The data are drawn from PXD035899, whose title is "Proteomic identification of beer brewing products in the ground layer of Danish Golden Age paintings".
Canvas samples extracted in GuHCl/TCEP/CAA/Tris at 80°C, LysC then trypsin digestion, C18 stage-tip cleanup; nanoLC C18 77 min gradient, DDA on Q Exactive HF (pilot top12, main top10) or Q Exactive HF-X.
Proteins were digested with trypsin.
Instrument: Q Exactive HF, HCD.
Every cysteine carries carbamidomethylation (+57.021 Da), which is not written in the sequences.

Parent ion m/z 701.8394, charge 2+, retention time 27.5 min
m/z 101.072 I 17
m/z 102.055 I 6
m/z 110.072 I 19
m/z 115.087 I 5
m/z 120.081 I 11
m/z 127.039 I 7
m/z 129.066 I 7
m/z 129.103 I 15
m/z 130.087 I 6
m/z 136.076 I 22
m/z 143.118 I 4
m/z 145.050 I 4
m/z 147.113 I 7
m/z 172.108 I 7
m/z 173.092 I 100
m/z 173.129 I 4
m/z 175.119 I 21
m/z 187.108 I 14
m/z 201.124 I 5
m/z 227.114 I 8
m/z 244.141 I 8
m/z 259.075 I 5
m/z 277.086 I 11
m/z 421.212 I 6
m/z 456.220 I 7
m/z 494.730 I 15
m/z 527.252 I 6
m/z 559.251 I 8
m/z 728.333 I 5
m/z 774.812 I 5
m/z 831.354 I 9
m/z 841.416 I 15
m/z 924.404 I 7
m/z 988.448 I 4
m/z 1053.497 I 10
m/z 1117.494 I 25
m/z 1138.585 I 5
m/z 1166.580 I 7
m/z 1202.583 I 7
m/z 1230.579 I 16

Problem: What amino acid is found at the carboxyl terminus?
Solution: Glycine, written G.

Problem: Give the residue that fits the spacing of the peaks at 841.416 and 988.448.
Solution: With a residue mass of 147.035, methionine (M) with oxidation matches the gap of 147.032.

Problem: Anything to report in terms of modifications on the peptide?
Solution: Yes, it bears oxidation on M9.

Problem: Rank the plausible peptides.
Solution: SRPDQSGLM[Oxidation]ELPG (very high, 99%)

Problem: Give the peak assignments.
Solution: 173.092 is y(2) | 1117.494 is b(10) | 101.072 is immonium Q | 1230.579 is b(11) | 841.416 is b(8) | 494.730 is b(9) 2+ | 277.086 is int. M[Oxidation]E | 1053.497 is b(10)-CH4SO | 559.251 is b(10) 2+ | 244.141 is b(2) | 227.114 is b(2)-NH3 | 1166.580 is b(11)-CH4SO | 456.220 is b(4) | 1202.583 is a(11) | 421.212 is b(8) 2+ | 102.055 is immonium E | 259.075 is int. M[Oxidation]E-H2O | 728.333 is b(7) | 988.448 is b(9)

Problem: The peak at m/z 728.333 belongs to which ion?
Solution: The ion b(7) gives the peak at m/z 728.333; it corresponds to the first 7 residues (SRPDQSG), charge 1+.